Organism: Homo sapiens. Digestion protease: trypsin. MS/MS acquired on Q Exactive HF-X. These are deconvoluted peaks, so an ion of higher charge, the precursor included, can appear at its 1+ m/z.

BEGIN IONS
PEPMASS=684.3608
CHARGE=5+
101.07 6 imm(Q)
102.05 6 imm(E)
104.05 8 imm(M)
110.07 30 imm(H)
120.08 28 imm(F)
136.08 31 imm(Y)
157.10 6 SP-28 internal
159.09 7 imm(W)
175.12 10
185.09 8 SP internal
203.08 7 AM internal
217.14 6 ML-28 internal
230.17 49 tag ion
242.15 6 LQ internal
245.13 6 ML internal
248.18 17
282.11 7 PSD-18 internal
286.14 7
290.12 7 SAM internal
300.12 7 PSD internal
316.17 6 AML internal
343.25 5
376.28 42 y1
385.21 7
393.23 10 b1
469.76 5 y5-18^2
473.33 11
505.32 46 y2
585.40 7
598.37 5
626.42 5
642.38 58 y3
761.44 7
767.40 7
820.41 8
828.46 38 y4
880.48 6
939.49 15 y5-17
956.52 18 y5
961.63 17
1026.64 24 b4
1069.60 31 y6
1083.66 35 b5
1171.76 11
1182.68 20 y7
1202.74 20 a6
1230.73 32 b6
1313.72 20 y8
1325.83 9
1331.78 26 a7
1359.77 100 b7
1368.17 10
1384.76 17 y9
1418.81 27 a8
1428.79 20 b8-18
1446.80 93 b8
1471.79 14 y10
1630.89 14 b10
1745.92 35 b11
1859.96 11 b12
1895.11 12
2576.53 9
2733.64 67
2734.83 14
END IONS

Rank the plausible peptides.
(tmt)-YIYK(tmt)GFESPSDNSSAMLLQWHEK(tmt) (almost certain)